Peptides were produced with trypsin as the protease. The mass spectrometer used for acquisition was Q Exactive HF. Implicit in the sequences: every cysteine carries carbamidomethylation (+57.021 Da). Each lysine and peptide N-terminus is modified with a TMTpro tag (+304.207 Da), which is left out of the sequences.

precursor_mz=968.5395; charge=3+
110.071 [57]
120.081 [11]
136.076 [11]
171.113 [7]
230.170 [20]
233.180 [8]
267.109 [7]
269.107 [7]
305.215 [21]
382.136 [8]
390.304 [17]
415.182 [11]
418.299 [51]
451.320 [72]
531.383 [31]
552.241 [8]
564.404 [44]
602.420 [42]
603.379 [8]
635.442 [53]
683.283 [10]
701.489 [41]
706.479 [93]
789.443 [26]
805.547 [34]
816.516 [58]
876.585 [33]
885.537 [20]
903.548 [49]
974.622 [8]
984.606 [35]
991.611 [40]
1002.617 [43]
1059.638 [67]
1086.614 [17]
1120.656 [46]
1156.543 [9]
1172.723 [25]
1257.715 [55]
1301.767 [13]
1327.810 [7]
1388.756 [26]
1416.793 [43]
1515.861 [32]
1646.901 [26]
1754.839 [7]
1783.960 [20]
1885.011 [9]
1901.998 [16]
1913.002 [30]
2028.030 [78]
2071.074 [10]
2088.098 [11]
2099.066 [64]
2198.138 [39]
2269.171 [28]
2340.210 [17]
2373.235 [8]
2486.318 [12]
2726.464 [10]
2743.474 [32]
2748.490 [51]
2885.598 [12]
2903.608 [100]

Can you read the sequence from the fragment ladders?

In neutral form, the 3+ precursor at m/z 968.5395 has a mass of 2902.597 Da.

y ions, from the C-terminus, starting at water plus a proton (19.018):
y1 451.320: +432.302 = K(+304.21)
y2 564.404: +113.084 = L/I
y3 635.442: +71.038 = A
y4 706.479: +71.037 = A
y5 805.547: +99.068 = V
y6 876.585: +71.038 = A
y7 991.611: +115.026 = D
y8 1120.656: +129.045 = E
y9 1257.715: +137.059 = H
y10 1388.756: +131.041 = M
y? 1901.998: +513.242 = a gap (residues unknown)
y? 2088.098: +186.100 = a gap (could be S + V, in either order)
y? 2373.235: +285.137 = a gap (could be E + R, or V + W, in either order)
y? 2486.318: +113.083 = L/I
Remainder from the last y ion to MH+: 417.29 = L/I with the terminal +304.21

The b-ion series, read from the N-terminus, with a start of 1.007 (one proton):
b1 418.299: +417.292 = L/I with the terminal +304.21
b2 531.383: +113.084 = L/I
b3 602.420: +71.037 = A
b4 701.489: +99.069 = V
b5 816.516: +115.027 = maybe D
b6 903.548: +87.032 = S
b7 1002.617: +99.069 = V
b8 1059.638: +57.021 = G
b9 1172.723: +113.085 = L/I
b10 1301.767: +129.044 = E
b11 1416.793: +115.026 = D
b12 1515.861: +99.068 = V
b13 1646.901: +131.040 = M
b14 1783.960: +137.059 = H
b15 1913.002: +129.042 = E
b16 2028.030: +115.028 = D
b17 2099.066: +71.036 = A
b18 2198.138: +99.072 = V
b19 2269.171: +71.033 = A
b20 2340.210: +71.039 = A
From the last b ion to the whole peptide (MH+ - H2O): 545.38 = a gap (could be K(+304.21) + L/I, in either order)

The steps fix LLAV(115.027 Da)SVGLEDVMHEDAVAALK, where a mass stands for residues that they leave open. Leu and Ile weigh the same, so both are written L.

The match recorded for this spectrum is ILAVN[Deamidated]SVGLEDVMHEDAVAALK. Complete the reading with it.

115.027 Da is N[Deamidated], whose residues add up to 115.027.
The peptide's calculated mass is 2902.597 Da.

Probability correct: 0.99
Assignments: Imm-H = 110.071, AV internal = 171.113, HE internal = 267.109, MH internal = 269.107, cleaved tag = 305.215, HED internal = 382.136, a1 = 390.304, GLED internal = 415.182, b1 = 418.299, y1 = 451.320, b2 = 531.383, y2 = 564.404, b3 = 602.420, y3 = 635.442, b4 = 701.489, y4 = 706.479, y5 = 805.547, b5 = 816.516, y6 = 876.585, b6-H2O = 885.537, b6 = 903.548, a7 = 974.622, b7-H2O = 984.606, y7 = 991.611, b7 = 1002.617, b8 = 1059.638, y8 = 1120.656, b9 = 1172.723, y9 = 1257.715, b10 = 1301.767, y10 = 1388.756, b11 = 1416.793, b12 = 1515.861, b13 = 1646.901, b14 = 1783.960, a15 = 1885.011, y15 = 1901.998, b15 = 1913.002, b16 = 2028.030, y17-NH3 = 2071.074, y17 = 2088.098, b17 = 2099.066, b18 = 2198.138, b19 = 2269.171, b20 = 2340.210, y20 = 2373.235, y21 = 2486.318, precursor = 2903.608